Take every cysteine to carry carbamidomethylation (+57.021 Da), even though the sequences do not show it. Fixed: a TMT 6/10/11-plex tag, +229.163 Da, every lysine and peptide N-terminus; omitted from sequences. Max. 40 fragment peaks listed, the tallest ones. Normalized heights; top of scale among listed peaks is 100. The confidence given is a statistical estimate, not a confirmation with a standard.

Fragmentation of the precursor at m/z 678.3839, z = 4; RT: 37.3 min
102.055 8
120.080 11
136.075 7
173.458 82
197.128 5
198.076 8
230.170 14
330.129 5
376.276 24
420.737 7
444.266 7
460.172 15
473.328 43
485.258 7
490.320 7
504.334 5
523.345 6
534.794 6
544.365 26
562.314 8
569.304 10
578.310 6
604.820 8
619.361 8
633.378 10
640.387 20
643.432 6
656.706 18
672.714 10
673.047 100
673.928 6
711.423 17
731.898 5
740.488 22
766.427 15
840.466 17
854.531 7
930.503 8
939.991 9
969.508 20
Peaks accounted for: 376.276 = y1 | 473.328 = y2 | 544.365 = y3 | 643.432 = y4 | 740.488 = y5 | 854.531 = y6 | 444.266 = b2 | 640.387 = b4 | 711.423 = b5 | 840.466 = b6 | 969.508 = b7 | 330.129 = int AEE | 102.055 = E immonium | 120.080 = F immonium | 230.170 = intact tag
Best match: DVPVAEEVSALFAGELNPVAPK (secure, 99%)
Modifications: only the fixed ones; Molecular formula: C118[13C]8H202N26[15N]2O37; Backbone bonds with an ion: 11 of 21; Protein match: AP-3 complex subunit delta-1 (AP3D1, O14617); Protein's organism: Homo sapiens; Residues the ladder does not order: D1-V2, P3-V4, V8-L16

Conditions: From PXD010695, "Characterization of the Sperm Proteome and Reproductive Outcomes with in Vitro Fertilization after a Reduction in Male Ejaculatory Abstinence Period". In terms of species, the sample is from Homo sapiens. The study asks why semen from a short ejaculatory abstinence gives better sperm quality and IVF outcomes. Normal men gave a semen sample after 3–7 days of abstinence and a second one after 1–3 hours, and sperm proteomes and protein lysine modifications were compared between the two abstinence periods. Sample details: material: sperm from semen; clinical group: normal. Proteins were digested with trypsin. Recorded with HCD fragmentation (instrument: Orbitrap Fusion).